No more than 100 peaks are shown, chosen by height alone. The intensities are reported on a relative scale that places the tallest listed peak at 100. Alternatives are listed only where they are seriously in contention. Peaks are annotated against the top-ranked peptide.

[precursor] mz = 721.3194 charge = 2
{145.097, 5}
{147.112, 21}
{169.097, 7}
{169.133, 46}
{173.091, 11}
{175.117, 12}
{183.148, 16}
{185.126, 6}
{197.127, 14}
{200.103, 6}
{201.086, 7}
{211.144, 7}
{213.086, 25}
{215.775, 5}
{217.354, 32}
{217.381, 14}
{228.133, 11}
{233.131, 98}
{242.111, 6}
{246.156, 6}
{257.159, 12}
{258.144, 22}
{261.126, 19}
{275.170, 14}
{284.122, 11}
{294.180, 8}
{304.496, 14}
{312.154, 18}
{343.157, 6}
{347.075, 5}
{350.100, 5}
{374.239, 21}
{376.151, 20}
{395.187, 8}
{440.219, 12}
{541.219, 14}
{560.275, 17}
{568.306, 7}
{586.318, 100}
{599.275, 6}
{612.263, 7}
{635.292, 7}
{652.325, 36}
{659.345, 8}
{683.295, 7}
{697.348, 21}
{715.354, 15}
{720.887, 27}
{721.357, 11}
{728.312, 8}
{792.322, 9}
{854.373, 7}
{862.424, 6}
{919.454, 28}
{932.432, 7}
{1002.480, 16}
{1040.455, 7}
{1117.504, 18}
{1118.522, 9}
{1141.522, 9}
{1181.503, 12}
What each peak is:
| m/z | ion |
|---|---|
| 147.112 | y1 |
| 197.127 | b2-CH4SO |
| 213.086 | int(PD) |
| 228.133 | int(VQ) |
| 233.131 | a2 |
| 257.159 | y2-H2O |
| 258.144 | y2-NH3 |
| 261.126 | b2 |
| 275.170 | y2 |
| 312.154 | b3-CH4SO |
| 343.157 | int(DVQ) |
| 374.239 | y3 |
| 376.151 | b3 |
| 568.306 | y5-H2O |
| 586.318 | y5 |
| 697.348 | y6-H2O |
| 715.354 | y6 |
| 792.322 | b7-CH4SO |
| 862.424 | y7 |
| 919.454 | y8 |
| 1002.480 | y9-CH4SO |
| 1117.504 | y10-CH4SO |
| 1181.503 | y10 |
Peptide: M(ox)IDM(ox)GFEPDVQK
How sure: high
Modifications: oxidation on M1 and oxidation on M4; Bonds covered: 9 of 11; Protein: Probable ATP-dependent RNA helicase DDX23 (DDX23, Q9BUQ8); Location: 554-565; Protein's organism: Homo sapiens; Neutral mass: 1440.624 Da; Order not shown by the fragments: M1-I2, P8-D9

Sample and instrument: The sample material stems from Homo sapiens. Recorded for this sample: material: cells; extract: streptavidin pull-down of biotinylated proteins. Cleavage enzyme: trypsin. The experiment used Q Exactive HF as its mass spectrometer. Fragment m/z values are singly charged equivalents where a charge could be assigned, and as recorded otherwise.